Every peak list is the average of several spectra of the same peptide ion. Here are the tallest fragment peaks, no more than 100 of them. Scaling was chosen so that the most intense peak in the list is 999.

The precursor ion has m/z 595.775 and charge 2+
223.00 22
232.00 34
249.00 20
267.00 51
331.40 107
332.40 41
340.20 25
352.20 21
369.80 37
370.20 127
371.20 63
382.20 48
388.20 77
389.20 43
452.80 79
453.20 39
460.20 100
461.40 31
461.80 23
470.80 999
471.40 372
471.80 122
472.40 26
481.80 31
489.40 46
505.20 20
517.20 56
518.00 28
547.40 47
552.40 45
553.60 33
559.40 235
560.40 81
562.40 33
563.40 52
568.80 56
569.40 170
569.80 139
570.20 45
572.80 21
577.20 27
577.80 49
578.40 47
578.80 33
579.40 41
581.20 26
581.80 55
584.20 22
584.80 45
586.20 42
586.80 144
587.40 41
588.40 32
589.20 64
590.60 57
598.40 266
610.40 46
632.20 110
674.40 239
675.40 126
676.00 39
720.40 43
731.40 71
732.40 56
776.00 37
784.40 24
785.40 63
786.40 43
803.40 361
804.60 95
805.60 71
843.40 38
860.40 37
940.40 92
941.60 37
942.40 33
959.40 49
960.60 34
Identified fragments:
470.80	y8++
803.40	y7
674.40	y6
559.40	y5
586.80	parent-H2O++
370.20	b3-H2O
675.40	y6 isotope
632.20	b5
331.40	y3
460.20	y4
804.60	y7 isotope
940.40	y8
560.40	y5 isotope
388.20	b3
731.40	b6
785.40	y7-H2O
517.20	b4
959.40	b8
860.40	b7
941.60	y8 isotope
960.60	b8 isotope
461.40	y4 isotope
Assignment: SYHEDVEVGR, probability 99%
Modified residues: none
Elemental formula: C50H75N15O19
Explained intensity: 51%
Cleavages seen: 7 of 9
Order not shown by the fragments: S1-Y2, G9-R10

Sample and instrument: Organism: Danio rerio. Fragmentation was carried out by CID. MS2 resolution: low (0.5 m/z tolerance).